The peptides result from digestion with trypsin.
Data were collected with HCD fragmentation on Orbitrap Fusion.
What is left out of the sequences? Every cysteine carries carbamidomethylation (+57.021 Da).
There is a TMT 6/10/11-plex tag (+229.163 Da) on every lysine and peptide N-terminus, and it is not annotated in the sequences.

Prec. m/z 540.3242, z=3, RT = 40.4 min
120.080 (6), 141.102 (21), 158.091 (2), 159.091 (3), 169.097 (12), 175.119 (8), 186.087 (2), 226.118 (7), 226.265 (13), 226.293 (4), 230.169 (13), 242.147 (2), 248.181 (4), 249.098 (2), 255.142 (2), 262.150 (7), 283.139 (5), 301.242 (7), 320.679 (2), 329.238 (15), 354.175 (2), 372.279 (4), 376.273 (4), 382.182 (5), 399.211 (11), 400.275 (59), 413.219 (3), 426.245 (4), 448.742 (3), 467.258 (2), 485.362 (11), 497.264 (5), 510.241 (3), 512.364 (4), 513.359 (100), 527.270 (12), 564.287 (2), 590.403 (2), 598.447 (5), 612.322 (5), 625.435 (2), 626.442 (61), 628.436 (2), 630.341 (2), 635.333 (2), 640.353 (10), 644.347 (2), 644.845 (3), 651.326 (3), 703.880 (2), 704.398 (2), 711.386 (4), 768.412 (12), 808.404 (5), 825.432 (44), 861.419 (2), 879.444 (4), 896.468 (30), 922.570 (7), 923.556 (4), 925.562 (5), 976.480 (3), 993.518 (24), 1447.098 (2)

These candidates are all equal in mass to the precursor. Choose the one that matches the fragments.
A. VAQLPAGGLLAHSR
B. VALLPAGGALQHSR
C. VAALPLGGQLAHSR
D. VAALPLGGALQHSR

B - VALLPAGGALQHSR.

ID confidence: confident, 99%
Identified fragments:
141.102 int. PA-CO
158.091 y1-NH3
169.097 int. PA
175.119 y1
186.087 int. AGG
226.118 int. PAG
230.169 cleaved tag
242.147 int. LQ
262.150 y2
283.139 int. PAGG
301.242 a1
320.679 y5++
329.238 b1
354.175 int. PAGGA
372.279 a2
382.182 y3-NH3
399.211 y3
400.275 b2
413.219 y8++
448.742 y9++
467.258 int. PAGGAL
485.362 a3
497.264 y10++
510.241 y4-NH3
513.359 b3
527.270 y4
598.447 a4
626.442 b4
640.353 y5
711.386 y6
768.412 y7
808.404 y8-NH3
825.432 y8
879.444 y9-NH3
896.468 y9
993.518 y10